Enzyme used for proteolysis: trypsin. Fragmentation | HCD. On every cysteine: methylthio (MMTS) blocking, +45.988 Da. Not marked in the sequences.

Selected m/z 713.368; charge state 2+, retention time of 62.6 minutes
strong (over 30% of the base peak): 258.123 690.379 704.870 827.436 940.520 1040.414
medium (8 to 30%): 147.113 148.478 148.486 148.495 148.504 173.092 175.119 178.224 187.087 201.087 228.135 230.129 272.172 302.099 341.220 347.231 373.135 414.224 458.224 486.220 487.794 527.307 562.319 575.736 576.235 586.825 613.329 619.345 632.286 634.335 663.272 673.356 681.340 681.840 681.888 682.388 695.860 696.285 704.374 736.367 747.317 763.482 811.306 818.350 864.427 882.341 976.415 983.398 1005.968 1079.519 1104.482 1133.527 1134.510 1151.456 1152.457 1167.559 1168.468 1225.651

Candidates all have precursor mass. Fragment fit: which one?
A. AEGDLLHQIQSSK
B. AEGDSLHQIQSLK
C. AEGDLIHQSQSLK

Answer: C, AEGDLIHQSQSLK. The number of matched b and y ions is 14 for A, 8 for B and 16 for C.

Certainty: 99%
Ions assigned: y1 = 147.113, a2 = 173.092, b2 = 201.087, internal-EGD = 302.099, y3 = 347.231, b4 = 373.135, y7++ = 414.224, a5 = 458.224, b5 = 486.220, y9++ = 527.307, y5 = 562.319, y11++ = 613.329, y6-NH3 = 673.356, y6 = 690.379, p-H2O++ = 704.374, b7 = 736.367, y7 = 827.436, b8 = 864.427, y8 = 940.520, b10 = 1079.519, y11 = 1225.651
Probably co-isolated: AWQGTADGGMM(ox)ER (2+, m/z 713.30): y1 = 175.119, b2 = 258.123, y6 = 696.285, y7 = 811.306, y8 = 882.341, y9 = 983.398, y10 = 1040.414, y11 = 1168.468